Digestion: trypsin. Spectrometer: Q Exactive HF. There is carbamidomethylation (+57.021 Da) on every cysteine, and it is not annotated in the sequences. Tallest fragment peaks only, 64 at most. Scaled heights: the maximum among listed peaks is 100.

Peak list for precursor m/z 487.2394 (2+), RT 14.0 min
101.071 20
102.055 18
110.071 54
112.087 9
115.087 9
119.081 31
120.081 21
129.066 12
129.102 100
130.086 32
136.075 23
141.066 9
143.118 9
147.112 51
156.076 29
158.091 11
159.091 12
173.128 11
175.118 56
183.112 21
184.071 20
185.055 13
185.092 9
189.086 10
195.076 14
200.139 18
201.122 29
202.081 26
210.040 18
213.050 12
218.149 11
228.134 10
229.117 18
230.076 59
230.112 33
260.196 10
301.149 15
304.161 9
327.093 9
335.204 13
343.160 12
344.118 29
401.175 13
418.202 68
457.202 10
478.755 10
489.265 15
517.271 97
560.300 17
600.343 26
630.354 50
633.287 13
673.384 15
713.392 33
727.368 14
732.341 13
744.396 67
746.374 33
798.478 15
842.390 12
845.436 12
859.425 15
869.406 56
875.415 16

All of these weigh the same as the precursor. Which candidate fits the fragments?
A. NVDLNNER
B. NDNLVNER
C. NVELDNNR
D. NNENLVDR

Answer B: NDNLVNER.

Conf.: high
Assignments: 175.118 y1, 304.161 y2, 418.202 y3, 517.271 y4, 630.354 y5, 744.396 y6, 859.425 y7, 230.076 b2, 344.118 b3, 457.202 b4, 158.091 y1-NH3, 401.175 y3-NH3, 727.368 y6-NH3, 842.390 y7-NH3, 213.050 b2-NH3, 327.093 b3-NH3, 202.081 a2, 343.160 int(DNL), 102.055 Imm-E, 112.087 Imm-R-NH3